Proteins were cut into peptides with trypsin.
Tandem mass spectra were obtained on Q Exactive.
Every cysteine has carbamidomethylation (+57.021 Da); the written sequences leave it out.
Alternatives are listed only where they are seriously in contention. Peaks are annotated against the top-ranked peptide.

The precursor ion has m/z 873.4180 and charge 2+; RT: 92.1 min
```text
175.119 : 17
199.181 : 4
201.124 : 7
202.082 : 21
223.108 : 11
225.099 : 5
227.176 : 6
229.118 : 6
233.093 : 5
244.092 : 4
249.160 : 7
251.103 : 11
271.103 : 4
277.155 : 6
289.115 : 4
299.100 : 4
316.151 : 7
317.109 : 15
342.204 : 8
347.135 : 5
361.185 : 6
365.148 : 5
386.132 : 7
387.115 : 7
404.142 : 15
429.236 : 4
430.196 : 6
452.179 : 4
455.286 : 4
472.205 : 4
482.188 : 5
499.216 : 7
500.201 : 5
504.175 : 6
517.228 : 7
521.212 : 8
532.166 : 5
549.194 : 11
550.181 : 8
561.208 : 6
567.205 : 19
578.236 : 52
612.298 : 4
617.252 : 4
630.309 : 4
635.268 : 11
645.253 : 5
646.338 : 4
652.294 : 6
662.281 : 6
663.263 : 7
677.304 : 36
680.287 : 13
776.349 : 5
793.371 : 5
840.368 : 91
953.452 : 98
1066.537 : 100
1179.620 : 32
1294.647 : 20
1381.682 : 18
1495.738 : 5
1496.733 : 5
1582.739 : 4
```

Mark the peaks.
175.12: y1; 199.18: internal II-CO; 201.12: internal Q(deam)V-CO; 202.08: internal SN; 223.11: a2; 227.18: internal II; 229.12: internal Q(deam)V; 233.09: b2-H2O; 249.16: internal IY-CO; 251.10: b2; 271.10: internal SNS-H2O; 277.16: internal IY; 289.12: internal SNS; 316.15: internal SQ(deam)V; 342.20: internal Q(deam)VI; 347.14: b3-H2O; 361.19: y3; 365.15: b3; 429.24: internal SQ(deam)VI; 430.20: internal NSQ(deam)V; 452.18: b4; 455.29: internal Q(deam)VII; 521.21: y4; 561.21: y5-NH3; 578.24: y5; 652.29: a6; 662.28: b6-H2O; 663.26: b6-NH3; 677.30: y6; 680.29: b6; 776.35: b7-NH3; 793.37: b7; 840.37: y7; 953.45: y8; 1066.54: y9; 1294.65: y11; 1381.68: y12; 1495.74: y13; 1496.73: y13 iso1; 1582.74: y14

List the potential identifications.
* YSNSQ(deam)VIIYVGCGER (95%)